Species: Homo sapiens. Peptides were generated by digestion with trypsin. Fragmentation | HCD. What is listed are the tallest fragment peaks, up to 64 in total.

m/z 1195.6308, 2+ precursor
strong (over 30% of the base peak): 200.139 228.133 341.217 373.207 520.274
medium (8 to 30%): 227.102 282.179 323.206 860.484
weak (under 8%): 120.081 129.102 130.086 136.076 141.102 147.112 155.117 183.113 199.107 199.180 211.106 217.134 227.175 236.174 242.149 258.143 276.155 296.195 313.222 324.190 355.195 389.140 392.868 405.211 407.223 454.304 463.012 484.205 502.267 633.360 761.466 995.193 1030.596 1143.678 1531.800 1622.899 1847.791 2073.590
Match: NLLLQYNSGEDLAVNIIFPEK
Est. probability: 0.99
Alternative assignments: none
Mods: none
Elemental formula: C109H172N26O34
Share of listed intensity explained: 86%
Stretches of unproven order: N1-L2, Q5-N7, S8-D11, A13-V14, N15-I16
Ions assigned: 120.081: imm F, 129.102: y1-H2O, 130.086: y1-NH3, 136.076: imm Y, 147.112: y1, 199.107: internal PE-CO, 199.180: internal LL-CO, 200.139: a2, 211.106: b2-NH3, 227.102: internal PE, 227.175: internal LL, 228.133: b2, 242.149: internal LQ, 258.143: y2-H2O, 276.155: y2, 313.222: a3, 323.206: b3-H2O, 324.190: b3-NH3, 341.217: b3, 355.195: y3-H2O, 373.207: y3, 405.211: internal LQY, 454.304: b4, 502.267: y4-H2O, 520.274: y4, 633.360: y5, 860.484: y7, 1030.596: y9, 1143.678: y10, 1531.800: y14